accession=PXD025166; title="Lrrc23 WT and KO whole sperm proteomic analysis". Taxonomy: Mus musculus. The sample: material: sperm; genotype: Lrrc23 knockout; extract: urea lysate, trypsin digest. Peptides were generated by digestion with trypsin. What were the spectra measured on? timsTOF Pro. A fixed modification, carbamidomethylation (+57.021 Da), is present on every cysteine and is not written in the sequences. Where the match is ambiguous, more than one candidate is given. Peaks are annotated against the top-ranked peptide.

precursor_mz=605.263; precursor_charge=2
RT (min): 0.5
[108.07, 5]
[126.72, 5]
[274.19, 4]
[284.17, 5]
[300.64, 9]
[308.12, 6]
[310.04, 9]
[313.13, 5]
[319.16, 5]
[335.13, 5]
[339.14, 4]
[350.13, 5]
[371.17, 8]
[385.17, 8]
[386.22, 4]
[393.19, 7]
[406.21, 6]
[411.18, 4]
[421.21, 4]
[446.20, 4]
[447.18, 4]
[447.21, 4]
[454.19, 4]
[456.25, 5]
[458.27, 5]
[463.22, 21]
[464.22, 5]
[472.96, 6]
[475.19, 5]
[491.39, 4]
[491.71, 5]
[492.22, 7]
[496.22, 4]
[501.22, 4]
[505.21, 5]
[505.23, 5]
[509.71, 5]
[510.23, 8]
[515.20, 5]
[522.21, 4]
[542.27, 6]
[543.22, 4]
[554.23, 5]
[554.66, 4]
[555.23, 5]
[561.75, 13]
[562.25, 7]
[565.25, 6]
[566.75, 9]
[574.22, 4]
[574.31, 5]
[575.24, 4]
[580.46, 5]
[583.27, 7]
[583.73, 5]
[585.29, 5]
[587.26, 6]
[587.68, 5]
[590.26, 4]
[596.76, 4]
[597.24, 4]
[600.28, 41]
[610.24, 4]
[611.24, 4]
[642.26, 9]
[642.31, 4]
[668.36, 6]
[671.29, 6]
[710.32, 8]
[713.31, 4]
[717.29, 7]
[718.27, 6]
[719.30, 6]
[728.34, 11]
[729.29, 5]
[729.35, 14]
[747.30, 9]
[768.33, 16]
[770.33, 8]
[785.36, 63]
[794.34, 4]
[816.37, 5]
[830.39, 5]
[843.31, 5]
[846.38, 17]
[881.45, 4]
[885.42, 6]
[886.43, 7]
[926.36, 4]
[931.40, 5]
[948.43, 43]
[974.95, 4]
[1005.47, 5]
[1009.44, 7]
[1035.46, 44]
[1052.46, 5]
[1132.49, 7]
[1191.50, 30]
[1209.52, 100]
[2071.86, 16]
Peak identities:
406.21,y4
463.22,y5 +G
600.28,y6 +H
300.64,y6++
728.34,y7 +Q
785.36,y8 +G
393.19,y8++
948.43,y9 +Y
1035.46,y10 +S
561.75,y11++ +S
610.24,b6
747.30,b7 +H
446.20,y5-NH3
710.32,y7-H2O
768.33,y8-NH3
931.40,y9-NH3
509.71,y10-NH3++
729.29,b7-H2O
596.76,precursor-NH3++
1209.52,precursor
308.12,int(SYG)
339.14,int(HGSG)
Best hit: SSSYGQHGSGSR, 0.99
Molecular formula: C47H72N18O20
Matched intensity: 48%
Bond coverage: 8 of 11
Source protein: Hornerin (HRNR, Q86YZ3)
Peptide ends: one end was not made by the enzyme